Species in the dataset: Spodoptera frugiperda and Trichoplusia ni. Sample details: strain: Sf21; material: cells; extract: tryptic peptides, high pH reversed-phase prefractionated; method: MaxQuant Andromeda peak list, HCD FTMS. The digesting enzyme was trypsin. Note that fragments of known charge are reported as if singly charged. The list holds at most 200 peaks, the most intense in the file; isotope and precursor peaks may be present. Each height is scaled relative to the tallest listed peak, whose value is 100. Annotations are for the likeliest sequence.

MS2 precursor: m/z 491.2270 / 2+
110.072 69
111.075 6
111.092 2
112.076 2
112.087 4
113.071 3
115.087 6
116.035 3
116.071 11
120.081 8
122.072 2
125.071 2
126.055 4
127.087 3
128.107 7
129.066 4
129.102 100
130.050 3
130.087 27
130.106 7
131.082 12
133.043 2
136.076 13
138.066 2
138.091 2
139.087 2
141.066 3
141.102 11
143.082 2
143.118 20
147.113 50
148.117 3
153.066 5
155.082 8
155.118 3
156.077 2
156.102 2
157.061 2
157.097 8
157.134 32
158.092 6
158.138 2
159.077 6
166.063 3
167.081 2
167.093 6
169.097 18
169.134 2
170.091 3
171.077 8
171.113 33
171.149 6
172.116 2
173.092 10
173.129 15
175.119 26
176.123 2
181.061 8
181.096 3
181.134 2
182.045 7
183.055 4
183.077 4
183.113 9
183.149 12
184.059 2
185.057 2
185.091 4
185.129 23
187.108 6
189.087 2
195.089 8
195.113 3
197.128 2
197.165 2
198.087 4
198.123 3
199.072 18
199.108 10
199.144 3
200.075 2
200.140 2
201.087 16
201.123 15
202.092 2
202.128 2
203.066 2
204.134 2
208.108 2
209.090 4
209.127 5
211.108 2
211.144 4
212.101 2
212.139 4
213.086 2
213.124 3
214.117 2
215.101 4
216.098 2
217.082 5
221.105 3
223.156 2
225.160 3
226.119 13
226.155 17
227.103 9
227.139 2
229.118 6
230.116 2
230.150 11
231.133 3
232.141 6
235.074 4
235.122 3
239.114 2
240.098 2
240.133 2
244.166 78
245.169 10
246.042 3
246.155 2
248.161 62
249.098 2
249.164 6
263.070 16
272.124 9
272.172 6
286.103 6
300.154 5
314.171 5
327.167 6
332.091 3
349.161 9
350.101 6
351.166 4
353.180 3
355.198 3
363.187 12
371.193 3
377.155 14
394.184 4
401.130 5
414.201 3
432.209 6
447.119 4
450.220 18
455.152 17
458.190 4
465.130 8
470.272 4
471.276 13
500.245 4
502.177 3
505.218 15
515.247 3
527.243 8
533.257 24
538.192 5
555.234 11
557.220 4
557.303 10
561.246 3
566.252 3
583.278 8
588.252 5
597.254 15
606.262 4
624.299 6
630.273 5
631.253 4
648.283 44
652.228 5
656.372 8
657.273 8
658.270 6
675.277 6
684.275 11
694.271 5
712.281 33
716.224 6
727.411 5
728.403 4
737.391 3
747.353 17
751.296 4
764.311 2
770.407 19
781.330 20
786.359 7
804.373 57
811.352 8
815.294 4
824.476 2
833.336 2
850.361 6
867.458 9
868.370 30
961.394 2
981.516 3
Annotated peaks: 147.113 [y1 +K] | 248.161 [y2 +T] | 363.187 [y3 +D] | 450.220 [y4 +S] | 597.254 [y5 +M[+15.9949]] | 712.281 [y6 +D] | 811.352 [y7 +V] | 868.370 [y8 +G] | 171.113 [b2 +LG] | 129.102 [y1-H2O] | 130.087 [y1-NH3] | 230.150 [y2-H2O] | 231.133 [y2-NH3] | 432.209 [y4-H2O] | 533.257 [y5-CH4SO] | 648.283 [y6-CH4SO] | 694.271 [y6-H2O] | 747.353 [y7-CH4SO] | 804.373 [y8-CH4SO] | 850.361 [y8-H2O] | 143.118 [a2] | 272.124 [internal-GVD] | 332.091 [internal-DM[+15.9949]S-H2O] | 350.101 [internal-DM[+15.9949]S] | 465.130 [internal-DM[+15.9949]SD] | 130.106 [y1-H2O 13C] | 148.117 [y1 13C] | 172.116 [b2 13C] | 249.164 [y2 13C]
Assignment: LGVDM[+15.9949]SDTK, 0.90
Mods: oxidation on M5
Chemical formula: C39H68N10O17S
Matched intensity: 36%
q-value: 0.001
Order not shown by the fragments: none